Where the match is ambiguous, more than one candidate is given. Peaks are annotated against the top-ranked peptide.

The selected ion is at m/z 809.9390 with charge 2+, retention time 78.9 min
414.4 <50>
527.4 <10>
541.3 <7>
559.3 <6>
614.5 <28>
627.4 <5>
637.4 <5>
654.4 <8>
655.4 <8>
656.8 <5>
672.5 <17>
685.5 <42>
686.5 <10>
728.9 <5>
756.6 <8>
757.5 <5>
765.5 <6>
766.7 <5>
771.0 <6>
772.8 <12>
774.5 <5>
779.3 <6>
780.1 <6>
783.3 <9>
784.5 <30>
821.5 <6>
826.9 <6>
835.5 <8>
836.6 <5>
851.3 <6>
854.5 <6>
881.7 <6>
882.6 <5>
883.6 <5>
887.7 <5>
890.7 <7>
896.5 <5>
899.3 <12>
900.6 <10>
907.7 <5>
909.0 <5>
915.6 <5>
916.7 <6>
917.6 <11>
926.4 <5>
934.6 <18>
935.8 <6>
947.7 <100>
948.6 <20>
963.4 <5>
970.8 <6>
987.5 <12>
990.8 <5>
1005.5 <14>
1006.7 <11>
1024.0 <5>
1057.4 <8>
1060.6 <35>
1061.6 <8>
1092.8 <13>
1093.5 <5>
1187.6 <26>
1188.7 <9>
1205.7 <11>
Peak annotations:
y4: 414.4
y5: 527.4
y6: 614.5
y7: 685.5
y8: 784.5
y9: 947.7
y10: 1060.6
b5: 559.3
b6: 672.5
b7: 835.5
b8: 934.6
b9: 1005.5
b11: 1205.7
b5-H2O: 541.3
b6-H2O: 654.4
b8-NH3: 917.6
b11-H2O: 1187.6
y7 isotope: 686.5
b7 isotope: 836.6
b8 isotope: 935.8
y9 isotope: 948.6
b9 isotope: 1006.7
y10 isotope: 1061.6
Proposed peptide: TNDDLIYVASIPLGK (confident)
Mods: none | Elemental formula: C73H119N17O24 | Calculated monoisotopic mass: 1617.8614 Da | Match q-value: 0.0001 | From protein: DnaJ homolog subfamily B member 13 (DNAJB13, E1C599) | Species: Gallus gallus | Neutral mass: 1617.863 Da | Stretches of unproven order: T1-L5, P12-K15

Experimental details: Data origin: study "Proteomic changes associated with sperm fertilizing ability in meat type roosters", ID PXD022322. The material is from Gallus gallus. Recorded for this sample: material: spermatozoa. Enzyme used for proteolysis: trypsin. Mass spectrometer: LTQ Orbitrap Velos. Fragments were measured at unit resolution, so match them within 0.5 m/z.